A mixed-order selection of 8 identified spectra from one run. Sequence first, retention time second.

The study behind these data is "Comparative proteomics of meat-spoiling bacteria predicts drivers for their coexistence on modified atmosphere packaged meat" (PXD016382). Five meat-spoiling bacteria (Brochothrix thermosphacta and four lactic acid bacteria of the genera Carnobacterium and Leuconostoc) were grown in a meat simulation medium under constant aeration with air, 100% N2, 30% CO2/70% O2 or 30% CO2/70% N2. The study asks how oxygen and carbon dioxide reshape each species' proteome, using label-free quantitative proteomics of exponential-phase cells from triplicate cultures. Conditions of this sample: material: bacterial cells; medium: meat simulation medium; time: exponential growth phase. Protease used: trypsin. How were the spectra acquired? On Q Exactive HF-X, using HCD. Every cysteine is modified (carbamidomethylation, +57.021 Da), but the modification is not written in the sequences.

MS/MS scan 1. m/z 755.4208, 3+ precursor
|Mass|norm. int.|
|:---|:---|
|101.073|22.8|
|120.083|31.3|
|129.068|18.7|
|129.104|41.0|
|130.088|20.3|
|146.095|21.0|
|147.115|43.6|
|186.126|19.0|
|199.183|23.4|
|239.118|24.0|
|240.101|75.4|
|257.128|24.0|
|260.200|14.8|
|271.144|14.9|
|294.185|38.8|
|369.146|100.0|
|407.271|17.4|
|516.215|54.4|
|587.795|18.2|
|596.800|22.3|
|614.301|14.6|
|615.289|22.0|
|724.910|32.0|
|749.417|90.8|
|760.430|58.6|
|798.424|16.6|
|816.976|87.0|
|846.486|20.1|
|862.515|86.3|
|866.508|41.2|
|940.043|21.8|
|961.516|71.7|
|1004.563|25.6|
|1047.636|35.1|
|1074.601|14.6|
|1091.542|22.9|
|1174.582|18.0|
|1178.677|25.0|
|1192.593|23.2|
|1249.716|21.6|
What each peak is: 147.12 [y1 +K], 294.19 [y2 +F], 407.27 [y3 +L], 862.52 [y8], 1047.64 [y10 +GK], 1178.68 [y11 +M], 1249.72 [y12 +A], 724.91 [y14 2+ +AQ], 760.43 [y15 2+ +A], 816.98 [y16 2+ +L], 866.51 [y17 2+ +V], 940.04 [y18 2+ +F], 1004.56 [y19 2+ +E], 257.13 [b2 +QQ], 129.10 [y1-H2O], 130.09 [y1-NH3], 239.12 [b2-H2O], 240.10 [b2-NH3], 369.15 [b3-NH3], 516.22 [b4-NH3], 614.30 [b5-H2O], 615.29 [b5-NH3], 798.42 [b7-H2O], 101.07 [a1], 749.42 [p-H2O 3+], 186.13 [internal-GK], 271.14 [internal-AAQ], 120.08 [imm F]
Ranked matches:
1) QQEFVLAAQAMGKPTSGILFK, probability 99%
Eluted at 55.9 min

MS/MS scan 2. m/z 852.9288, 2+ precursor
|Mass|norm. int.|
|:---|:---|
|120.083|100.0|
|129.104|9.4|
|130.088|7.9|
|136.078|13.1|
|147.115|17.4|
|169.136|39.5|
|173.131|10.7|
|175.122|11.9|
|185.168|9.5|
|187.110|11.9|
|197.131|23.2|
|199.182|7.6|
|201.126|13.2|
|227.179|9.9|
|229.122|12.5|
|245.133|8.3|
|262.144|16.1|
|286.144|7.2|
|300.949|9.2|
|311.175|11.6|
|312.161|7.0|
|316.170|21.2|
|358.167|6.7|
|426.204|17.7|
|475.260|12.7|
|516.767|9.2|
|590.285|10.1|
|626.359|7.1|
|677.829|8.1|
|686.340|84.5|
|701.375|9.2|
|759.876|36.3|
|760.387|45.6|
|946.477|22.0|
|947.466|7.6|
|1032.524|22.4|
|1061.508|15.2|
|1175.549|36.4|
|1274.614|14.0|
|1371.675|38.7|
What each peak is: 147.12 [y1 +K], 262.14 [y2 +D], 475.26 [y4 +NV], 590.29 [y5 +D], 760.39 [y7 +GL], 946.48 [y8 +W], 1061.51 [y9 +D], 1175.55 [y10 +N], 1274.61 [y11 +V], 1371.68 [y12 +P], 686.34 [y12 2+], 759.88 [y13 2+ +F], 187.11 [b2 +VS], 129.10 [y1-H2O], 130.09 [y1-NH3], 677.83 [y12-NH3 2+], 316.17 [b3-H2O], 169.14 [internal-PV-CO], 197.13 [internal-PV], 201.13 [internal-LD-CO], 229.12 [internal-LD], 245.13 [internal-FP], 286.14 [internal-GLD], 311.18 [internal-PVN], 426.20 [internal-PVND], 120.08 [imm F]
Ranked matches:
1) VSFPVNDWGLDNVDK, probability 99%
Eluted at 55.9 min

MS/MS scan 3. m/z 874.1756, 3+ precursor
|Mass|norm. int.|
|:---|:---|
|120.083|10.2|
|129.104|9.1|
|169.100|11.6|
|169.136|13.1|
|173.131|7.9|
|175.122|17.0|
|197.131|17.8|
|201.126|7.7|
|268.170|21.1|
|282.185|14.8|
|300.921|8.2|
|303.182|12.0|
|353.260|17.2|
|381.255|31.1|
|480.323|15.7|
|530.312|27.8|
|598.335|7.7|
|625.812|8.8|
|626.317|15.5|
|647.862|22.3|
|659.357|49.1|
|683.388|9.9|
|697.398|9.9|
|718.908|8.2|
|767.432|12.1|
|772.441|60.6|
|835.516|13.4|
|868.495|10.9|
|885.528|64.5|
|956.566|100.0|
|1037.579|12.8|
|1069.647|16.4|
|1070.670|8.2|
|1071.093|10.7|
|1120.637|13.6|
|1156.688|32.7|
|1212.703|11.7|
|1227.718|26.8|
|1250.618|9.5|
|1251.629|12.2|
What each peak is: 175.12 [y1 +R], 303.18 [y2 +Q], 530.31 [y4 +NL], 659.36 [y5 +E], 772.44 [y6 +I], 885.53 [y7 +L], 956.57 [y8 +A], 1069.65 [y9 +I], 1156.69 [y10 +S], 1227.72 [y11 +A], 1071.09 [y19 2+], 1120.64 [y20 2+ +V], 1212.70 [y22 2+ +AI], 197.13 [b2 +VP], 268.17 [b3 +A], 381.26 [b4 +I], 480.32 [b5 +V], 835.52 [b8 +NQL], 1037.58 [b10 +SD], 647.86 [b12 2+ +KE], 697.40 [b13 2+ +V], 868.50 [b17 2+], 767.43 [b15-H2O 2+], 169.14 [a2], 353.26 [a4], 169.10 [internal-PA], 173.13 [internal-LS-CO], 201.13 [internal-LS], 282.19 [internal-PAI]
Ranked matches:
1) VPAIVNQLSDKEVASIALIENLQR, probability 99%
Eluted at 61.5 min

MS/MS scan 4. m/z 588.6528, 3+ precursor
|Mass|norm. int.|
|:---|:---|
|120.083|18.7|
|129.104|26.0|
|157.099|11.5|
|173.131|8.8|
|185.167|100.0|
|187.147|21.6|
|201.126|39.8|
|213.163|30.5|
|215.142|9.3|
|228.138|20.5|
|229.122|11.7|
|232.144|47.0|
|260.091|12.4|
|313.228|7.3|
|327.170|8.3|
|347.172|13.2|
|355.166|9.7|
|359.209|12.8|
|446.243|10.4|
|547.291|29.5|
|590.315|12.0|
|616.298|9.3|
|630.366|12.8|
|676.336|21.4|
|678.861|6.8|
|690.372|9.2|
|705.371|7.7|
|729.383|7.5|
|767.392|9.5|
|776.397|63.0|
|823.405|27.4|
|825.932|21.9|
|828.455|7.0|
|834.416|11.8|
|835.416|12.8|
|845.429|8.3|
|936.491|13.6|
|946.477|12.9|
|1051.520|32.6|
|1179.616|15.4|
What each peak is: 232.14 [y2 +GR], 347.17 [y3 +D], 446.24 [y4 +V], 547.29 [y5 +T], 676.34 [y6 +E], 823.41 [y7 +F], 936.49 [y8 +I], 1051.52 [y9 +D], 1179.62 [y10 +K], 590.32 [y10 2+], 690.37 [y12 2+ +SI], 776.40 [y14 2+ +GD], 825.93 [y15 2+ +V], 213.16 [b2 +IV], 828.46 [b8], 767.39 [y14-H2O 2+], 185.17 [a2], 129.10 [internal-VG-CO], 157.10 [internal-VG], 173.13 [internal-SI-CO], 201.13 [internal-SI], 229.12 [internal-DI], 260.09 [internal-GDS], 120.08 [imm F]
Ranked matches:
1) IVGDSIKDIFETVDGR, probability 99%
Eluted at 57.3 min

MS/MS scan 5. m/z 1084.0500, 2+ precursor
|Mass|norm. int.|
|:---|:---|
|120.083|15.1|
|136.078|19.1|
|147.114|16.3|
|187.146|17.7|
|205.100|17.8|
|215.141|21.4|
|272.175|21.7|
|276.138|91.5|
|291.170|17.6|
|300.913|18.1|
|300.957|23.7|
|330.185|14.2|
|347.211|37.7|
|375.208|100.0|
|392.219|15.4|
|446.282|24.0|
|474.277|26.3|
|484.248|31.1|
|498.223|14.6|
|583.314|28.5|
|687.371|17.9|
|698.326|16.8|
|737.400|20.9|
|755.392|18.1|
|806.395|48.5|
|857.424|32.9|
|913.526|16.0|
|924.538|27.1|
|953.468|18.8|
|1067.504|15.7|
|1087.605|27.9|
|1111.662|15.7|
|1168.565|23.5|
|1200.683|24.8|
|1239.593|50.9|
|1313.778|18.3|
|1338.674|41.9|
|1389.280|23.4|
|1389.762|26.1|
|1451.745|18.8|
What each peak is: 147.11 [y1 +K], 291.17 [y3 +SG], 392.22 [y4 +T], 806.40 [y7 +PMW], 953.47 [y8 +F], 1067.50 [y9 +N], 1168.57 [y10 +T], 1239.59 [y11 +A], 1338.67 [y12 +V], 1451.75 [y13 +I], 698.33 [b6-H2O], 215.14 [a2], 120.08 [imm F]
Ranked matches:
1) IEGTWEIVATNFPMWTSGK, probability 99%
Further peaks fit a co-eluting peptide: GFAVVPTEGVVTAPVDGEIVILYGTQHAIGIK [z=3] - 205.10 [b2], 276.14 [b3], 375.21 [b4], 474.28 [b5], 924.54 [y9], 1087.61 [y10], 1200.68 [y11], 1313.78 [y12]
Eluted at 64.2 min

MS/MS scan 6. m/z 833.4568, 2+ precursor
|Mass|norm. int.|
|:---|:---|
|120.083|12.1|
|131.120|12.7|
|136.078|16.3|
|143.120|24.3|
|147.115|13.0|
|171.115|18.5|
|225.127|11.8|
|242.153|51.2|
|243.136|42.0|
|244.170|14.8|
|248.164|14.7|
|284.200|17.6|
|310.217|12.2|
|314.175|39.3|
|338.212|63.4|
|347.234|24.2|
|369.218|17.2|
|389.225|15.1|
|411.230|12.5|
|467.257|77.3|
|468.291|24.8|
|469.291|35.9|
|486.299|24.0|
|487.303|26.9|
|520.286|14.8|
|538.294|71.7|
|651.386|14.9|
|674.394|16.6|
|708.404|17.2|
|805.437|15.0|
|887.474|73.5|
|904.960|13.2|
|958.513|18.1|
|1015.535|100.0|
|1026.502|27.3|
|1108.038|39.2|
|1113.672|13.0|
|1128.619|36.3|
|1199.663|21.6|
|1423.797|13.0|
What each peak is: 147.12 [y1 +K], 248.16 [y2 +T], 411.23 [y3 +Y], 887.47 [y7], 958.51 [y8 +A], 1015.54 [y9 +G], 1128.62 [y10 +L], 1199.66 [y11 +A], 225.13 [b2 +[-17.0265]-QL], 338.21 [b3 +L], 467.26 [b4 +E], 538.29 [b5 +A], 651.39 [b6 +L], 708.40 [b7 +G], 520.29 [b5-H2O], 310.22 [a3], 143.12 [internal-LG-CO], 171.12 [internal-LG], 242.15 [internal-ALG], 243.14 [internal-LE], 314.18 [internal-LEA], 136.08 [imm Y]
Ranked matches:
1) [-17.0265]-QLLEALGAPEHLYTK, probability 99%
Eluted at 59.7 min

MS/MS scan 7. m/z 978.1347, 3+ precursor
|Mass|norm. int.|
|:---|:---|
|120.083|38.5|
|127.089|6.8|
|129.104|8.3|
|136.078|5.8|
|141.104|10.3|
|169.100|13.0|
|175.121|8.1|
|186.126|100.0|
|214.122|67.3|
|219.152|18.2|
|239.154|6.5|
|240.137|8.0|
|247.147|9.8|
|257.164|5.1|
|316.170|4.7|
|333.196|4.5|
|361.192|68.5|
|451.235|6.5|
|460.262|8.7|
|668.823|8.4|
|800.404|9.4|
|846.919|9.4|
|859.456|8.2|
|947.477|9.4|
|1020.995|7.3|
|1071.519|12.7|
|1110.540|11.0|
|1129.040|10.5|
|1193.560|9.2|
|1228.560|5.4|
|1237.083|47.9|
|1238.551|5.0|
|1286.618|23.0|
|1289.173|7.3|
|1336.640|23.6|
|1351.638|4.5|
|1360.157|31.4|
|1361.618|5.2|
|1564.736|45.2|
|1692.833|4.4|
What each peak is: 175.12 [y1 +R], 451.24 [y3 +FE], 800.40 [y6 +SYV], 947.48 [y7 +F], 1110.54 [y8 +Y], 1336.64 [y10 +PE], 668.82 [y10 2+], 1564.74 [y12 +PM], 1692.83 [y13 +K], 846.92 [y13 2+], 1021.00 [y16 2+ +GYQ], 1071.52 [y17 2+ +T], 1129.04 [y18 2+ +D], 1193.56 [y19 2+ +E], 1237.08 [y20 2+ +S], 1286.62 [y21 2+ +V], 214.12 [b2 +NV], 361.19 [b3 +F], 460.26 [b4 +V], 1228.56 [y20-NH3 2+], 1351.64 [b12-NH3], 186.13 [a2], 333.20 [a3], 219.15 [internal-VF-CO], 247.15 [internal-VF], 257.16 [internal-QK], 120.08 [imm F], 136.08 [imm Y]
Ranked matches:
1) NVFVSEDTGYQKPMPEYFSYVFER, probability 99%
Eluted at 58.2 min

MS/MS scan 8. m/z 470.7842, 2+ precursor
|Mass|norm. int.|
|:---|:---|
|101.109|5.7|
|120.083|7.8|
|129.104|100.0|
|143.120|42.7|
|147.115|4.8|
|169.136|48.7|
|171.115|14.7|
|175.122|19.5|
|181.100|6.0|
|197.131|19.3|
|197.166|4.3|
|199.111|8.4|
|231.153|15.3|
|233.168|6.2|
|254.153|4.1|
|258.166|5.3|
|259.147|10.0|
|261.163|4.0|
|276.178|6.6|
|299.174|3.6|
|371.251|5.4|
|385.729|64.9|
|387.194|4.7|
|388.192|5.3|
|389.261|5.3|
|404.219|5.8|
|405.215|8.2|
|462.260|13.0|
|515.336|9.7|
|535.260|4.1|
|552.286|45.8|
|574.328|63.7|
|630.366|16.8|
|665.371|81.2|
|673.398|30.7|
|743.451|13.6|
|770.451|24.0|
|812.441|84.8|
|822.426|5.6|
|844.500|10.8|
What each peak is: 147.12 [y1 +K], 404.22 [y3 +QE], 574.33 [y5 +GI], 673.40 [y6 +V], 770.45 [y7 +P], 385.73 [y7 2+], 171.12 [b2 +GI], 129.10 [y1-H2O], 387.19 [y3-NH3], 143.12 [a2], 254.15 [internal-PVG], 299.17 [internal-GIQ], 101.11 [imm K]
Ranked matches:
1) GIPVGIQEK, probability 99%
Further peaks fit a co-eluting peptide: KFIFTER [z=2] - 175.12 [y1], 389.26 [b3], 405.22 [y3], 552.29 [y4], 665.37 [y5], 812.44 [y6]
Eluted at 38.2 min